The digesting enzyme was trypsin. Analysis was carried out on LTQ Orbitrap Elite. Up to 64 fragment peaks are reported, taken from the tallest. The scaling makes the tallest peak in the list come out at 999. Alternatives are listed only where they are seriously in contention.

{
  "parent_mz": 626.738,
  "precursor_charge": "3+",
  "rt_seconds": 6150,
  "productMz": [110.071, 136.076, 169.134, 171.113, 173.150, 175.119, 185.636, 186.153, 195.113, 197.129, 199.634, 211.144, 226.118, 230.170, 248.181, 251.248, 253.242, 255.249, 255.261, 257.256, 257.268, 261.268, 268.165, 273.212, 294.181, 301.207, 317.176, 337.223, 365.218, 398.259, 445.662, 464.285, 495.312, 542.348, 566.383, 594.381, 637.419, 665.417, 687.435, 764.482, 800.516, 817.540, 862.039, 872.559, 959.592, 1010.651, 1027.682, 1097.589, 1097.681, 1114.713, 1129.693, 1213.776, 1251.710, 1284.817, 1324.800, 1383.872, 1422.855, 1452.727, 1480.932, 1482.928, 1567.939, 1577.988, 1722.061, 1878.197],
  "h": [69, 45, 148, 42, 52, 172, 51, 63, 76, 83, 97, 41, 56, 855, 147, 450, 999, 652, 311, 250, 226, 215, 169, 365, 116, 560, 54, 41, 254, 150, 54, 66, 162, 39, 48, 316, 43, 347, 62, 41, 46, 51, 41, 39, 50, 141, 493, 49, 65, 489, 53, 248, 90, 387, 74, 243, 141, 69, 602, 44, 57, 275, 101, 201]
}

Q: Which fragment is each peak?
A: y1 (175.119), y5 (817.540), y7 (1027.682), y8 (1114.713), y9 (1213.776), y10 (1284.817), y11 (1383.872), y12 (1480.932), y13 (1577.988), b1 (301.207), b2 (398.259), b3 (495.312), b4 (594.381), b5 (665.417), b6 (764.482), y4-NH3 (687.435), y5-NH3 (800.516), y7-NH3 (1010.651), y8-NH3 (1097.681), a1 (273.212), a4 (566.383), a5 (637.419), precursor (1878.197), int(PV-CO) (169.134), int(VA) (171.113), int(PP) (195.113), int(PV) (197.129), int(PL) (211.144), int(PVA) (268.165), int(PPV) (294.181), int(PPVA) (365.218), int(PPVAV) (464.285), tag ion (230.170)

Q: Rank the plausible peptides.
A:
1) (tmt)-APPVAVSPLIK(tmt)TAR (99%)